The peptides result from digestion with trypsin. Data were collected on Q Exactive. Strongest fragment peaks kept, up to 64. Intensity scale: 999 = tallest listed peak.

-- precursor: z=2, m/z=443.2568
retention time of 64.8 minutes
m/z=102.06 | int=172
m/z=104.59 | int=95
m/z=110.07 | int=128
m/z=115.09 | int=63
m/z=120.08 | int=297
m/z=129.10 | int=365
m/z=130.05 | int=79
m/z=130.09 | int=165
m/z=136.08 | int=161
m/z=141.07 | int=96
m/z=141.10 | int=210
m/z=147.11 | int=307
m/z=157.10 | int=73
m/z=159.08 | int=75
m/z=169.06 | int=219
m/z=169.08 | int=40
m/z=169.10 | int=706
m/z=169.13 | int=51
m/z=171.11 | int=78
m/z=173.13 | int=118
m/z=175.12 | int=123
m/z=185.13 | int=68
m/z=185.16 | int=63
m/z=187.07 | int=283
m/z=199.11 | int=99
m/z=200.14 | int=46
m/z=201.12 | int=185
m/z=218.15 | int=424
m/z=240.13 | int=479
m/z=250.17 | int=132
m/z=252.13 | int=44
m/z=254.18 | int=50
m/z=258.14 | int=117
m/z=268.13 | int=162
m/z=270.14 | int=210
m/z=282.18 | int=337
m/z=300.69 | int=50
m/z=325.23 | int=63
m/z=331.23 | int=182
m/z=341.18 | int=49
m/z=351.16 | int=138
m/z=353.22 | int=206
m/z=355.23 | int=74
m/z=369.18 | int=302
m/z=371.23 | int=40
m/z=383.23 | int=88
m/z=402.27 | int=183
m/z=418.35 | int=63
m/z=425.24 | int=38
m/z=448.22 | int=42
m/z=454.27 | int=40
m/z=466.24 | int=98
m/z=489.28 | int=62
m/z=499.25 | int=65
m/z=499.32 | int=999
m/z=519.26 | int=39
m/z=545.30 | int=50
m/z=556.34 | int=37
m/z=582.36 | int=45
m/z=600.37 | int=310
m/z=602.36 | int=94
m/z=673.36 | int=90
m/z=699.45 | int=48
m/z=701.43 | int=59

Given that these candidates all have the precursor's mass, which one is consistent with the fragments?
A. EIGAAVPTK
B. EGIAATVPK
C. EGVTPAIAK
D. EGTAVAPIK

EGVTPAIAK, listed as C. For the b and y ions, the match counts are 1 for A, 3 for B, 10 for C and 3 for D.

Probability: 0.99
Fragment matches: {"y5": 499.32, "int PA": 169.10, "y2": 218.15, "y1-H2O": 129.10, "int PAI": 282.18, "y6": 600.37, "y1": 147.11, "b4-H2O": 369.18, "b2": 187.07, "b2-H2O": 169.06, "int TPA": 270.14, "int PA-CO": 141.10, "int PAIA": 353.22, "y2-NH3": 201.12, "y4": 402.27, "y3": 331.23, "a1": 102.06, "y1-NH3": 130.09, "b3-H2O": 268.13, "y5++": 250.17, "a3": 258.14, "int TP": 199.11, "int TPAI": 383.23, "int TP-CO": 171.11, "a2": 159.08, "int GV": 157.10, "int AI": 185.13, "y6++": 300.69, "y7": 699.45, "y2-H2O": 200.14, "y6-H2O": 582.36, "int TPA-H2O": 252.13}